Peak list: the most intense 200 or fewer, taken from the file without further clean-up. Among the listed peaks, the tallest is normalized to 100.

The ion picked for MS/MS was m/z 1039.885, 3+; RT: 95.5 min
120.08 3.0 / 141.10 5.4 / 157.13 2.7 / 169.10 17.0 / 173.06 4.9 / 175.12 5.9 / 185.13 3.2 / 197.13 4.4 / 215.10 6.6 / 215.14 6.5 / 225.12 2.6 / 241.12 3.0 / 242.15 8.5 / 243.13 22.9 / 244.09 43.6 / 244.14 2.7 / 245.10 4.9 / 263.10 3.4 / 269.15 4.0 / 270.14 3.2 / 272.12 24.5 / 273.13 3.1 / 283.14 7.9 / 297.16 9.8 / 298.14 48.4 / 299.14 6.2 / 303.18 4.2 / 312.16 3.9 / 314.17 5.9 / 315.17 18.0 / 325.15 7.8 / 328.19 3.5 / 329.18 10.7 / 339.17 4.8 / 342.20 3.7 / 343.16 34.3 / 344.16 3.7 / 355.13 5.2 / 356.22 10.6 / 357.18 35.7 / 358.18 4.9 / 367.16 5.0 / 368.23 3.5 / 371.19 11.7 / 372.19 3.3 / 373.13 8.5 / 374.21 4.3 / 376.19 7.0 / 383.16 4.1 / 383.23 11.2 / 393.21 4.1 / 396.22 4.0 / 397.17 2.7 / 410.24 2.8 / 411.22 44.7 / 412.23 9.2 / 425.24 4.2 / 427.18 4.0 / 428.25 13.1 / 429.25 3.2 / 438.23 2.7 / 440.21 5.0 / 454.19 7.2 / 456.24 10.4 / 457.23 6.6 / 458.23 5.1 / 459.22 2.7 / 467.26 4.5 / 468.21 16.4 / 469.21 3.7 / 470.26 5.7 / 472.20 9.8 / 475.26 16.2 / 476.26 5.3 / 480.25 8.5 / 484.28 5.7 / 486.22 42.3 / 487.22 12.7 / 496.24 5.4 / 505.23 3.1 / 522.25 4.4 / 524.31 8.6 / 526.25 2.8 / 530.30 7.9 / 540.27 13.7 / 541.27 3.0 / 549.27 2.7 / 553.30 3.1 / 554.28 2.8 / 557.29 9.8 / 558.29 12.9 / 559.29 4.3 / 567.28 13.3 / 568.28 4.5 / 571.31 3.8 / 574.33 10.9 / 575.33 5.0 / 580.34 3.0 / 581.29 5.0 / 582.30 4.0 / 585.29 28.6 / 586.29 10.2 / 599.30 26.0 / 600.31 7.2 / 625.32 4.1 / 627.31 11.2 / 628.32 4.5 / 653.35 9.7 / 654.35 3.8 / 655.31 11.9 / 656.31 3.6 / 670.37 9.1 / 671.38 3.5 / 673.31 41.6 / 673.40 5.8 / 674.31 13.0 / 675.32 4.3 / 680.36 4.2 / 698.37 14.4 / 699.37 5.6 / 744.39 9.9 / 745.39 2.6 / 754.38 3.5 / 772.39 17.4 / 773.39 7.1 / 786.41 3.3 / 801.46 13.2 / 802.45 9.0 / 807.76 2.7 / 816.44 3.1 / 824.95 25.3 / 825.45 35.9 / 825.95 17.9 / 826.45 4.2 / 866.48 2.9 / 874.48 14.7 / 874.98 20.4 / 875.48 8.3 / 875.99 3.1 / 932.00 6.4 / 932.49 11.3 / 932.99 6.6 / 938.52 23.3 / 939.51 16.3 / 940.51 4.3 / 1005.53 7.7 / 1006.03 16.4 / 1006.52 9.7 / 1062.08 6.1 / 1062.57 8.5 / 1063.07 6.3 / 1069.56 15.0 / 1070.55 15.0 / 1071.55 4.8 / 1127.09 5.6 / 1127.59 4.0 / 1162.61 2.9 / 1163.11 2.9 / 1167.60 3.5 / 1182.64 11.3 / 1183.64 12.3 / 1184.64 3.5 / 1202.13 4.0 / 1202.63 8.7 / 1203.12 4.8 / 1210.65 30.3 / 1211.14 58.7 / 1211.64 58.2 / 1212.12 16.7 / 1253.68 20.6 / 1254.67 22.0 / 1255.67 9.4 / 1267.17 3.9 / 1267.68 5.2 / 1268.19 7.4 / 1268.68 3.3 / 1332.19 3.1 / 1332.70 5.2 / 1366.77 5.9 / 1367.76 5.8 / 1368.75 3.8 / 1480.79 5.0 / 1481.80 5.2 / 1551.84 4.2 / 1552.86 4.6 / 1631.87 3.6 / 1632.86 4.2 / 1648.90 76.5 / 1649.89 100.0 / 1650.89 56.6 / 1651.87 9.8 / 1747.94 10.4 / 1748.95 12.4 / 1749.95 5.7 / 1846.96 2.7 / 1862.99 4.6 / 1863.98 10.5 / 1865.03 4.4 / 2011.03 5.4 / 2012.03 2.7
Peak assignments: 120.08: immonium F; 175.12: y1; 215.10: b2; 242.15: int(GAI); 244.09: int(DGA); 245.10: int(DGA) 13C; 272.12: b3; 273.13: b3 13C; 283.14: int(PAN); 298.14: int(PAE); 299.14: int(PAE) 13C; 303.18: y2; 312.16: int(DVP); 314.17: int(AIE); 315.17: a4; 325.15: b4-H2O; 343.16: b4; 344.16: b4 13C; 356.22: int(IEL); 357.18: int(DGAI); 358.18: int(DGAI) 13C; 371.19: int(GAIE); 372.19: int(GAIE) 13C; 374.21: y3; 376.19: int(LFD); 396.22: int(PANI); 397.17: int(MHQ); 411.22: int(ELPA); 412.23: int(ELPA) 13C; 428.25: a5; 429.25: int(IALM); 438.23: b5-H2O; 456.24: b5; 459.22: int(FDVP); 467.26: int(PANIA); 475.26: y4; 476.26: y4 13C; 496.24: int(MHQV); 505.23: int(ELFD); 557.29: a6; 558.29: int(PAELF); 559.29: int(PAELF) 13C; 567.28: b6-H2O; 568.28: b6-H2O 13C; 574.33: y5; 575.33: y5 13C; 580.34: int(PANIAL); 585.29: b6; 586.29: b6 13C; 670.37: a7; 671.38: a7 13C; 673.31: int(PAELFD); 673.40: y6; 674.31: int(PAELFD) 13C; 675.32: int(PAELFD) 13C2; 680.36: b7-H2O; 698.37: b7; 699.37: b7 13C; 801.46: y7; 802.45: y7 13C; 816.44: y15-NH3²⁺; 824.95: y15²⁺; 825.45: y15²⁺ 13C; 825.95: y15²⁺ 13C2; 826.45: y15²⁺ 13C3; 874.48: y16²⁺; 874.98: y16²⁺ 13C; 875.48: y16²⁺ 13C2; 875.99: y16²⁺ 13C3; 932.00: y17²⁺; 932.49: y17²⁺ 13C; 932.99: y17²⁺ 13C2; 938.52: y8; 939.51: y8 13C; 940.51: y8 13C2; 1005.53: y18²⁺; 1006.03: y18²⁺ 13C; 1006.52: y18²⁺ 13C2; 1062.08: y19²⁺; 1062.57: y19²⁺ 13C; 1063.07: y19²⁺ 13C2; 1069.56: y9; 1070.55: y9 13C; 1071.55: y9 13C2; 1182.64: y10; 1183.64: y10 13C; 1184.64: y10 13C2; 1202.13: y22-NH3²⁺; 1202.63: y22-NH3²⁺ 13C; 1203.12: y22-NH3²⁺ 13C2; 1210.65: y22²⁺; 1211.14: y22²⁺ 13C; 1211.64: y22²⁺ 13C2; 1212.12: y22²⁺ 13C3; 1253.68: y11; 1254.67: y11 13C; 1255.67: y11 13C2; 1267.17: y23²⁺; 1267.68: y23²⁺ 13C; 1268.19: y23²⁺ 13C2; 1268.68: y23²⁺ 13C3; 1366.77: y12; 1367.76: y12 13C; 1368.75: y12 13C2; 1480.79: y13; 1481.80: y13 13C; 1551.84: y14; 1552.86: y14 13C; 1631.87: y15-NH3; 1632.86: y15-NH3 13C; 1648.90: y15; 1649.89: y15 13C; 1650.89: y15 13C2; 1651.87: y15 13C3; 1747.94: y16; 1748.95: y16 13C; 1749.95: y16 13C2; 1846.96: b18-H2O; 1862.99: y17
Shortlist:
  VDGAIELPAELFDVPANIALMHQVVTAQR: near certain
Elemental formula: C139H225N37O42S
Monoisotopic mass: 3116.6329 Da
Explained intensity: 74%
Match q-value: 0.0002
Protein match: Large ribosomal subunit protein uL4 (rplD, P9WH85)
Location: 20-48
Species: Mycobacterium tuberculosis

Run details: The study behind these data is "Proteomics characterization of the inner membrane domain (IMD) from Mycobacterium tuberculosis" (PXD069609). The analysed material came from Mycobacterium tuberculosis TBR27. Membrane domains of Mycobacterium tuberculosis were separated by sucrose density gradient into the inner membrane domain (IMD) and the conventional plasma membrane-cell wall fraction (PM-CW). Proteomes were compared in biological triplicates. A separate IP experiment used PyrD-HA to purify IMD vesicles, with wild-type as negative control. Sample conditions: material: inner membrane domain fraction; medium: Middlebrook 7H9 with OADC. enzyme=trypsin. Note that the instrument was Q Exactive.